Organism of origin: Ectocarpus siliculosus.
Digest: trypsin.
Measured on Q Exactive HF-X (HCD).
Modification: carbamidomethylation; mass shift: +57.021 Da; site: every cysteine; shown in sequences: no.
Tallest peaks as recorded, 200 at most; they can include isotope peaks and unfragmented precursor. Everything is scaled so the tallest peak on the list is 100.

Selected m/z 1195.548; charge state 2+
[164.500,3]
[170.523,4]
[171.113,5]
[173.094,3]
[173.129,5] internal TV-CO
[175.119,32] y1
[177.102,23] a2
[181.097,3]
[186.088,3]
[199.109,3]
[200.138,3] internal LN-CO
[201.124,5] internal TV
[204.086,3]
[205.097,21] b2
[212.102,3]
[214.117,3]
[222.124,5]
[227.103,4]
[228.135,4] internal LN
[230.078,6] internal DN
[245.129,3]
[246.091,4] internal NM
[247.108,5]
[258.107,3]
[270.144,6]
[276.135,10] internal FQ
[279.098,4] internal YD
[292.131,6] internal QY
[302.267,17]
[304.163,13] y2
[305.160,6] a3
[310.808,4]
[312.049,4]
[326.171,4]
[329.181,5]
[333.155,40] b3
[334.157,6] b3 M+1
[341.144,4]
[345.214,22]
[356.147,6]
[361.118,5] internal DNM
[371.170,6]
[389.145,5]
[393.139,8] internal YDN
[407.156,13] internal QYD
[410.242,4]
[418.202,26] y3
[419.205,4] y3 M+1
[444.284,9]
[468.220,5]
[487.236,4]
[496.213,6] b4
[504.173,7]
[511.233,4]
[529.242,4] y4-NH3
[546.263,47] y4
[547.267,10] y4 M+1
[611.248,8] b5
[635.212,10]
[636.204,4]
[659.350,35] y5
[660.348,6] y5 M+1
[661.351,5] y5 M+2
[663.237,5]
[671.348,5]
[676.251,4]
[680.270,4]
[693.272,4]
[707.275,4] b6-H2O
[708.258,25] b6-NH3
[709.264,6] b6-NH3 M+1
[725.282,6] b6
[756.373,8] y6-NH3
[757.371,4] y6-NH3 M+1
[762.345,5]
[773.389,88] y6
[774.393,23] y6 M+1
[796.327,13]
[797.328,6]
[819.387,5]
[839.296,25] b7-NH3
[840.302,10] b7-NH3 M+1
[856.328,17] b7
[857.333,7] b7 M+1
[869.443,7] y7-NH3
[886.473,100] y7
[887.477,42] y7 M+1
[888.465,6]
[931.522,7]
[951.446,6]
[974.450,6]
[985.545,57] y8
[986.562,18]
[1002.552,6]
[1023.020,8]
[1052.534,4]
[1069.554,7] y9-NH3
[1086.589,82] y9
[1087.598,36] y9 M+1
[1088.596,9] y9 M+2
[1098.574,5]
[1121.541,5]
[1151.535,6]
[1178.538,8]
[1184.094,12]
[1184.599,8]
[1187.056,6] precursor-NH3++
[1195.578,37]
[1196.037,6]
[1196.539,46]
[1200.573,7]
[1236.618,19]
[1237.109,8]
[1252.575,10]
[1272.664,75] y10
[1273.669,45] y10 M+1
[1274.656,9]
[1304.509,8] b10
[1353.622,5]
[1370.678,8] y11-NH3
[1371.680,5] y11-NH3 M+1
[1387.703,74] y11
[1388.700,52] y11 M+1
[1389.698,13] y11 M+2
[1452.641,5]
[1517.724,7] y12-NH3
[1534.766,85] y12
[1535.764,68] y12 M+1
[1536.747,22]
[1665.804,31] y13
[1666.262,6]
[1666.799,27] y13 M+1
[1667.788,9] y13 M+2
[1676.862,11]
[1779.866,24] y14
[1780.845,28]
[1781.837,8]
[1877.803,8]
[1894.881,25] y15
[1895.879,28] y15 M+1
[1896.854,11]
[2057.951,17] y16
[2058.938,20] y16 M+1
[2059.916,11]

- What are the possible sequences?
  GFQYDNMFDWTVLNLQNER
Certainty: confident, 99%

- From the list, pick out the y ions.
  y1, y2, y3, y4, y5, y6, y7, y8, y9, y10, y11, y12, y13, y14, y15 and y16.